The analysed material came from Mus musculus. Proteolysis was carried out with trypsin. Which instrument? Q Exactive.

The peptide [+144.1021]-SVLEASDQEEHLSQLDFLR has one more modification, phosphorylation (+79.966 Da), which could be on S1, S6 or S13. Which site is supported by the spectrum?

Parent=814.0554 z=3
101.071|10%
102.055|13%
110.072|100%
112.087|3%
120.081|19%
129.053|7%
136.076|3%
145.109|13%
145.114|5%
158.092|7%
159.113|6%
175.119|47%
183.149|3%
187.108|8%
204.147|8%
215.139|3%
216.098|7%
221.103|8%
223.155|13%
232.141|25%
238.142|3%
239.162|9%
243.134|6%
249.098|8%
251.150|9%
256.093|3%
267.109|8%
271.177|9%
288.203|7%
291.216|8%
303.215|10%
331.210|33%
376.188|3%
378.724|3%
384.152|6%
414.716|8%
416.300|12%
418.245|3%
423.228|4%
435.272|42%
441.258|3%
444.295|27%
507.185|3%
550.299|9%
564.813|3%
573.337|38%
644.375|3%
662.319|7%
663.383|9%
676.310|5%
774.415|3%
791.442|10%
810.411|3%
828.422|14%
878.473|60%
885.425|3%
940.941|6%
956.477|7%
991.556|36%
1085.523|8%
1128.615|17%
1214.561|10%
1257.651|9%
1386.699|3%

Checked against b2 at 331.210, b3 at 444.295 and b4 at 573.337: S6 fits, no fit for S1. On the basis of y7 at 878.473, y8 at 991.556 and y9 at 1128.615, the site that fits is S6, not S13. Site assignment: S6 ([+144.1021]-SVLEAS[+79.9663]DQEEHLSQLDFLR).

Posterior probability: 0.99
Peak identities: 110.07 (immonium H) | 878.47 (y7) | 175.12 (y1) | 435.27 (y3) | 573.34 (b4) | 991.56 (y8) | 331.21 (b2) | 444.30 (b3) | 232.14 (b1) | 120.08 (immonium F) | 1128.62 (y9) | 828.42 (b7-H3PO4) | 102.06 (immonium E) | 223.16 (internal HL-CO) | 145.11 (tag ion) | 416.30 (a3) | 303.22 (a2) | 791.44 (y6) | 101.07 (immonium Q) | 1214.56 (b10-H3PO4) | 1257.65 (y10) | 550.30 (y4) | 271.18 (y2-NH3) | 251.15 (internal HL) | 663.38 (y5) | 267.11 (internal EH) | 1085.52 (b9-H3PO4) | 249.10 (internal EH-H2O) | 204.15 (a1) | 288.20 (y2) | 956.48 (b8-H3PO4) | 216.10 (internal SQ) | 158.09 (y1-NH3) | 243.13 (internal LE) | 676.31 (b11-H3PO4++) | 885.43 (y15-H3PO4++) | 1386.70 (y11) | 644.38 (b5) | 112.09 (immonium R-NH3) | 564.81 (y9++) | 376.19 (internal LDF) | 418.25 (y3-NH3) | 215.14 (internal LE-CO) | 774.42 (y6-NH3)